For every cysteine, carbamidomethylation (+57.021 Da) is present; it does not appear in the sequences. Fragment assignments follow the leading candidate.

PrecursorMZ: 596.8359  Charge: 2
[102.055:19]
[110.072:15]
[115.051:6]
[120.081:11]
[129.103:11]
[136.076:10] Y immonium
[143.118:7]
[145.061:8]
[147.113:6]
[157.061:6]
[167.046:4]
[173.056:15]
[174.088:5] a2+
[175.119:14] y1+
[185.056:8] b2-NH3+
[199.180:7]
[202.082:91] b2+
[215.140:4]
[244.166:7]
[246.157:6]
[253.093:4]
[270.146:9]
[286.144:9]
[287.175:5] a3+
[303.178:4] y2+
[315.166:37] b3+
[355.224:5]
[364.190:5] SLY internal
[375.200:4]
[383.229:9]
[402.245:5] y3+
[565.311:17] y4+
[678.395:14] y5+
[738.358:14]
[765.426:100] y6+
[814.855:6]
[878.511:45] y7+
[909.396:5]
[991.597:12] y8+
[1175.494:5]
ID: SNLISLYVQR (0.99)
Theoretical neutral mass: 1191.6612 Da; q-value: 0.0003; Observed mass: 1191.657 Da; Order taken from the database: S1-N2

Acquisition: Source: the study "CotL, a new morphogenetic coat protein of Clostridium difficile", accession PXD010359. Sample species: Clostridioides difficile 630. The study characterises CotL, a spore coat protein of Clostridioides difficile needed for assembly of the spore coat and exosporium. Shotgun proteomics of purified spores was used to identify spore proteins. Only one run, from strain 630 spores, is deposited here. The sample: strain: 630; material: spores; extract: total spore proteins, urea 8 M. The digestion used trypsin. Fragmentation was carried out by HCD, with Q Exactive HF as the instrument.